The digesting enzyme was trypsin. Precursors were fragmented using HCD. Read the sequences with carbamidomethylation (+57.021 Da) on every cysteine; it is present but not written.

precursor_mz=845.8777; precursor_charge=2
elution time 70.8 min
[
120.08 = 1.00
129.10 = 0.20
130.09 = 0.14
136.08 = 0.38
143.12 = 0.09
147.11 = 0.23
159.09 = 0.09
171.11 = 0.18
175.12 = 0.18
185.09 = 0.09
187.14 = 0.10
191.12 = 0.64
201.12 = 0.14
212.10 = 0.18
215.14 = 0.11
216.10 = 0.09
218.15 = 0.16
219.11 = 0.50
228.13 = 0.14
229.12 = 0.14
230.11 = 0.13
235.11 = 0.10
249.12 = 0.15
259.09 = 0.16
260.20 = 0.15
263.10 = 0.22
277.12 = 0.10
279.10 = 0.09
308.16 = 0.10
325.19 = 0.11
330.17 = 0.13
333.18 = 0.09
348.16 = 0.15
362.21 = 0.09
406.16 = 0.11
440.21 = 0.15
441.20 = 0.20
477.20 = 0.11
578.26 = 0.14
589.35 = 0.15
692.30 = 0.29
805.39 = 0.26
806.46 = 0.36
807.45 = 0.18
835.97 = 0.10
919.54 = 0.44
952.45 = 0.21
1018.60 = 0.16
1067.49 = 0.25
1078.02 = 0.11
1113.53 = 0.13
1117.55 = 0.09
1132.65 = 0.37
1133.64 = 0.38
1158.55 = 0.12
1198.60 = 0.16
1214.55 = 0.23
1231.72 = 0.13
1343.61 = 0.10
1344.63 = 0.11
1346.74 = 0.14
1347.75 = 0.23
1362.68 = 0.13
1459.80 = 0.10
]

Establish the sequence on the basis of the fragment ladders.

The 2+ precursor at m/z 845.8777 corresponds to a neutral mass of 1689.741 Da.

y-ion ladder, read starting at the C-terminus, from H2O plus a proton (19.018):
y1 147.11: +128.09 = K
y2 218.15: +71.04 = A
y3 333.18: +115.03 = D
y5 578.26: +245.08 = a gap that fits M + N (order open)
y6 692.30: +114.04 = N
y7 805.39: +113.09 = L/I
y8 952.45: +147.06 = F
y9 1067.49: +115.04 = D
y10 1214.55: +147.06 = F
Subtracting the last y ion from MH+: 476.20 = a stretch of undetermined residues

b series, reading in from the N-terminus, initial value a proton (1.007):
b2 219.11: +218.10 = a gap that fits A + F (order open)
b3 348.16: +129.05 = E
b4 477.20: +129.04 = E

That gives [218.10 Da]EEFDFLN[245.08 Da]DAK; these steps do not settle the rest. Read L as L or I.

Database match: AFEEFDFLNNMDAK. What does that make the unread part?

AF accounts for the 218.10 gap (calc. 218.106).
NM accounts for the 245.08 gap (calc. 245.083).
Its calculated mass is 1689.734 Da, and the precursor gives 1689.741.

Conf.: 0.99
Labelled peaks: {"147.11": "y1", "218.15": "y2", "333.18": "y3", "578.26": "y5", "692.30": "y6", "805.39": "y7", "952.45": "y8", "1067.49": "y9", "1214.55": "y10", "1343.61": "y11", "219.11": "b2", "348.16": "b3", "477.20": "b4", "129.10": "y1-H2O", "130.09": "y1-NH3", "201.12": "y2-NH3", "191.12": "a2", "406.16": "internal FEE", "120.08": "immonium F"}
Likely also present: QTIDVNVLGTFNVIR (2+), giving y1 175.12, b2 230.11, y8 919.54, y10 1132.65, y11 1231.72, y12 1346.74